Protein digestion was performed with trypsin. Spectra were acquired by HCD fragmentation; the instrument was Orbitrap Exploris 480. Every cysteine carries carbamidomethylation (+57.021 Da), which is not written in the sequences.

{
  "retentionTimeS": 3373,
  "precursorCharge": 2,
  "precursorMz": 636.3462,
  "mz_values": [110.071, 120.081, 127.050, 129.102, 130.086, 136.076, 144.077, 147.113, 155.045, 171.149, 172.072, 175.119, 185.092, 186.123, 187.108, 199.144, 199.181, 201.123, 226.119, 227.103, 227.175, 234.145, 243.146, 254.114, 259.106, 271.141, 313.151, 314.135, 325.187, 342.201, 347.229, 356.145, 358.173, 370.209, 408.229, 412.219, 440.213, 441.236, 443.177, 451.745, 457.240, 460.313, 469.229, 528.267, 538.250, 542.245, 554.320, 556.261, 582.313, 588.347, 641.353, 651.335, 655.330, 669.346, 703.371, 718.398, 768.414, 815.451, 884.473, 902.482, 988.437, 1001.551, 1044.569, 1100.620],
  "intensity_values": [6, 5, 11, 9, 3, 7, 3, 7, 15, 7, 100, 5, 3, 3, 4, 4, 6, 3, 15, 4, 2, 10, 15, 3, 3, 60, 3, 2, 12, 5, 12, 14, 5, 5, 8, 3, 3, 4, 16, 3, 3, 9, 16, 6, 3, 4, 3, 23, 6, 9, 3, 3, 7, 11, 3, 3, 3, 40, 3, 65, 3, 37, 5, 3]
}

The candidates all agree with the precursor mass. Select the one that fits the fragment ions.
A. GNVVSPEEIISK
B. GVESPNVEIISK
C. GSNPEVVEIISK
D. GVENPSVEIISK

Option A. Matched b and y ion counts: 15 for A, 4 for B, 5 for C and 4 for D.

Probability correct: 99%
Marked peaks:
m/z 129.102: y1-H2O
m/z 130.086: y1-NH3
m/z 144.077: a2
m/z 147.113: y1
m/z 155.045: b2-NH3
m/z 171.149: int(VV-CO)
m/z 172.072: b2
m/z 185.092: int(SP)
m/z 187.108: int(VS)
m/z 199.144: int(VV)
m/z 199.181: int(II-CO)
m/z 201.123: int(IS)
m/z 227.103: int(PE)
m/z 227.175: int(II)
m/z 234.145: y2
m/z 243.146: a3
m/z 254.114: b3-NH3
m/z 271.141: b3
m/z 314.135: int(SPE)
m/z 347.229: y3
m/z 356.145: int(PEE)
m/z 370.209: b4
m/z 408.229: y7++
m/z 440.213: b5-NH3
m/z 443.177: int(SPEE)
m/z 451.745: y8++
m/z 457.240: b5
m/z 460.313: y4
m/z 469.229: int(PEEI)
m/z 582.313: int(PEEII)
m/z 669.346: int(PEEIIS)
m/z 718.398: y6
m/z 815.451: y7
m/z 884.473: y8-H2O
m/z 902.482: y8
m/z 1001.551: y9
m/z 1100.620: y10